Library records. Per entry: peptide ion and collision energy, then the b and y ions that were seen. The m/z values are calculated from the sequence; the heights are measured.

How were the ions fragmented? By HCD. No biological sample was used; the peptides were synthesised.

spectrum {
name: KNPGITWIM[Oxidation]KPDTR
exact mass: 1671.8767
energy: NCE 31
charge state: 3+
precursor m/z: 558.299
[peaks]
175.119/6 y1
243.145/18 b2
244.627/1 y4++
276.167/100 y2
308.674/2 y5++
340.198/1 b3
382.192/5 y6++
391.194/2 y3
397.219/1 b4
399.219/1 b7++
438.734/4 y7++
488.246/33 y4
510.303/4 b5
531.774/3 y8++
582.298/8 y9++
611.351/5 b6
616.341/14 y5
638.840/3 y10++
667.350/12 y11++
699.366/25 b12++
715.877/70 y12++
763.377/20 y6
772.898/11 y13++
797.430/10 b7
876.461/12 y7
910.515/3 b8
1057.550/1 b9
1062.540/5 y8
1163.588/7 y9
1276.672/1 y10
1333.693/1 y11
}

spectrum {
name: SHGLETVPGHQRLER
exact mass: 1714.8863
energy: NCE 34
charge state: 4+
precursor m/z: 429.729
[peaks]
175.119/18 y1
198.106/1 b4++
225.098/13 b2
280.160/2 y6+++
282.120/7 b3
313.151/1 b6++
331.518/12 y8+++
351.206/2 y5++
395.204/6 b4
398.223/2 y10+++
417.246/1 y3
419.736/6 y6++
448.246/19 y7++
496.773/100 y8++
524.246/4 b5
546.307/2 y9++
573.347/1 y4
596.831/1 y10++
625.294/14 b6
}

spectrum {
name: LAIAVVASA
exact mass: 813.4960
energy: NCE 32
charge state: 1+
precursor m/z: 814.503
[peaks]
177.087/7 y2
185.128/43 b2
248.124/6 y3
298.213/80 b3
347.193/3 y4
369.250/100 b4
446.261/2 y5
468.318/77 b5
567.386/13 b6
638.424/4 b7
}